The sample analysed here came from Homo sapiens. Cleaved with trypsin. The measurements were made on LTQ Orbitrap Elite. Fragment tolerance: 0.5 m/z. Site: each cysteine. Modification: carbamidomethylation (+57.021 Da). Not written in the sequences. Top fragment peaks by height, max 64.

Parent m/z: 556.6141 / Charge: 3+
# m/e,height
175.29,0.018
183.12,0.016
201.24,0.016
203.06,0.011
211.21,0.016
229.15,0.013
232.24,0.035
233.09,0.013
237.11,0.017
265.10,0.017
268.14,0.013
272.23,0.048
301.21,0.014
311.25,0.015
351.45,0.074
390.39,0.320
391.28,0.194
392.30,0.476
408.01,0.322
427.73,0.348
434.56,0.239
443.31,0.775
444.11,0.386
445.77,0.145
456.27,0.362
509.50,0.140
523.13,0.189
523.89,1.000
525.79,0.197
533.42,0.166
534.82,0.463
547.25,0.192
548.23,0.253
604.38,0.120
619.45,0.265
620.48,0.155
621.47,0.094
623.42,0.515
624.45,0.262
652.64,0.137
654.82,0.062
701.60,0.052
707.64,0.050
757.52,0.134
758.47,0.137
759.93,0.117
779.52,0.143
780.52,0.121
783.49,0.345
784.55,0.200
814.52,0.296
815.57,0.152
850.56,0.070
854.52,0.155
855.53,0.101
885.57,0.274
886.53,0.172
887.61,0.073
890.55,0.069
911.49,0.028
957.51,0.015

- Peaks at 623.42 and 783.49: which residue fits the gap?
  The gap amounts to 160.07; the matching residue is cysteine (C) with carbamidomethylation at residue mass 160.03.

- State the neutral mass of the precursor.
  M = (m/z − 1.00728) × 3 = 1666.820 Da.

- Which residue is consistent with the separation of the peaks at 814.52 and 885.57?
  gap=71.05; residue=alanine (A); residue mass=71.04

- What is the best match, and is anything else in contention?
  TTHYTPLACGSNPLK(+8.01), probability 0.99

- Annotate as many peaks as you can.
  y6+ at 623.42 | y7+ at 783.49 | y7++ at 392.30 | y8+ at 854.52 | y8++ at 427.73 | b5+ at 604.38 | b6++ at 351.45 | b7+ at 814.52 | b7++ at 408.01 | b8+ at 885.57 | b8++ at 443.31 | b12++ at 652.64 | b14++ at 757.52 | y14+++ or b9++ at 523.13 | y6+ M+1 at 624.45 | y7+ M+1 at 784.55 | b7+ M+1 at 815.57 | y8+ M+1 at 855.53 | b8+ M+1 at 886.53

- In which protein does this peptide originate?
  H/ACA ribonucleoprotein complex subunit DKC1 (DKC1, O60832), residues 66 to 80.

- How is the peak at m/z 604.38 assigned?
  m/z 604.38 = b5+; the first 5 residues (TTHYT), charge 1+.